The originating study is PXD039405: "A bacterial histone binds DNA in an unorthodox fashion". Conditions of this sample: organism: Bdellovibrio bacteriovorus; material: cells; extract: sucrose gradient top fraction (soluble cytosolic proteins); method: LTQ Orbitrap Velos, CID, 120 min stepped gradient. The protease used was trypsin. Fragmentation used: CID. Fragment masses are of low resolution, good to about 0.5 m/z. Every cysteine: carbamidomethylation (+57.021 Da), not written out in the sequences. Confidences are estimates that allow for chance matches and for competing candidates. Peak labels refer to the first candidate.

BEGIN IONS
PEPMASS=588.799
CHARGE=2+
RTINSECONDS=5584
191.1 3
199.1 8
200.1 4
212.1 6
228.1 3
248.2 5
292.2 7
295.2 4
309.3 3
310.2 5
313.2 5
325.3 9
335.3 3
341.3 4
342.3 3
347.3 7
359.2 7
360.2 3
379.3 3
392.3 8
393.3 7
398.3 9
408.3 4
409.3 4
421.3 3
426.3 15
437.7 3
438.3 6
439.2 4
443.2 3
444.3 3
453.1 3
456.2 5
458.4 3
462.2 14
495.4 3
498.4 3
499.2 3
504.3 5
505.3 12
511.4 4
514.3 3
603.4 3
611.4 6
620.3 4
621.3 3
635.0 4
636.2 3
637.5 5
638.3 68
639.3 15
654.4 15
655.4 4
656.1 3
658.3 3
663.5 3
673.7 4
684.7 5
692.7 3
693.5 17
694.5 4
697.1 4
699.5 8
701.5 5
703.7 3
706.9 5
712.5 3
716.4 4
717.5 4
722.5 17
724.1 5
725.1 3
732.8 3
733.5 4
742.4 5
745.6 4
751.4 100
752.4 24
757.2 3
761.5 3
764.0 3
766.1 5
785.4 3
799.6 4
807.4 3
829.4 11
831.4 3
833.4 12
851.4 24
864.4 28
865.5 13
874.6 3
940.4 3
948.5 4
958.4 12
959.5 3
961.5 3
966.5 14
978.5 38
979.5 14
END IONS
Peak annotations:
248.2 → y2 +TK
335.3 → y3 +S
392.3 → y4 +G
638.3 → y6 +DM
751.4 → y7 +L
864.4 → y8 +L
978.5 → y9 +N
199.1 → b2 +TP
313.2 → b3 +N
426.3 → b4 +L
654.4 → b6 +LD
785.4 → b7 +M
505.3 → y5-H2O
620.3 → y6-H2O
961.5 → y9-NH3
295.2 → b3-H2O
408.3 → b4-H2O
398.3 → a4
639.3 → y6 13C
655.4 → b6 13C
752.4 → y7 13C
865.5 → y8 13C
979.5 → y9 13C
Candidate: TPNLLDMGSTK - almost certain, 99%
Mods: none | Formula: C49H85N13O18S | Cleavages seen: 8 of 10 | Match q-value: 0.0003 | Residues whose order the peaks leave open: T1-P2, T10-K11